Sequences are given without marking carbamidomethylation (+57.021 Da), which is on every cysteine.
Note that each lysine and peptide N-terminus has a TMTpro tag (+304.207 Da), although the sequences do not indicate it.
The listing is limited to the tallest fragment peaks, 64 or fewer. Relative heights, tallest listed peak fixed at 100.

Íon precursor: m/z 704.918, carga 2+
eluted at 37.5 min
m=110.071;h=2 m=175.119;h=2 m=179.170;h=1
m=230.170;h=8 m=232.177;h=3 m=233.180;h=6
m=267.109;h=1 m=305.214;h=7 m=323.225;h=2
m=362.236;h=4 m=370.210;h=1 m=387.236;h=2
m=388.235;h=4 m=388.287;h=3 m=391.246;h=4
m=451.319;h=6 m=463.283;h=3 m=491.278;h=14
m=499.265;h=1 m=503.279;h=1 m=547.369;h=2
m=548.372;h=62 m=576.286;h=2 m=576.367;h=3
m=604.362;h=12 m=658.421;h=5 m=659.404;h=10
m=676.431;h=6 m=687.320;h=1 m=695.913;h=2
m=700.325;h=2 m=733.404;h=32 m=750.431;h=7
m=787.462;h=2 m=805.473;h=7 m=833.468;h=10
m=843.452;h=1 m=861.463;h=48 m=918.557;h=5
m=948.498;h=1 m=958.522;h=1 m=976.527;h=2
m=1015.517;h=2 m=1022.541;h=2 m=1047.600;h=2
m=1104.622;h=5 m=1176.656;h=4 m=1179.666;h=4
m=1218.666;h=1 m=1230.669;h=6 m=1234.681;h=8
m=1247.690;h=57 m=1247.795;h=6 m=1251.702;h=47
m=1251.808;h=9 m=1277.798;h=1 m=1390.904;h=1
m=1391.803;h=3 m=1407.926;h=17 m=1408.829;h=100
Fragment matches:
- 451.319: y1 +K
- 548.372: y2 +P
- 676.431: y3 +Q
- 805.473: y4 +E
- 918.557: y5 +L
- 1047.600: y6 +E
- 362.236: b1 +G
- 491.278: b2 +E
- 604.362: b3 +L
- 733.404: b4 +E
- 861.463: b5 +Q
- 958.522: b6 +P
- 658.421: y3-H2O
- 659.404: y3-NH3
- 787.462: y4-H2O
- 843.452: b5-H2O
- 463.283: a2
- 576.367: a3
- 833.468: a5
- 695.913: p-H2O++
- 1408.829: p
- 305.214: cleaved tag
Candidate: GELEQPK, 0.99
Monoisotopic mass: 1407.8219 Da
Matched intensity: 60%
Cleavages seen: 6 of 6
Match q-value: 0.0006
From protein: Vacuolar protein sorting-associated protein 53 homolog (Vps53, A6HGU5)
Protein positions: 402-408
Taxon: Rattus norvegicus
Observed mass: 1407.821 Da

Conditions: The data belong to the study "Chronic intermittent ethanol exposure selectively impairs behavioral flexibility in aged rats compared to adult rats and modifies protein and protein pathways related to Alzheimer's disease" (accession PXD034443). The sample was taken from Rattus norvegicus. Proteins were subjected to digestion with trypsin. Source instrument: Q Exactive HF.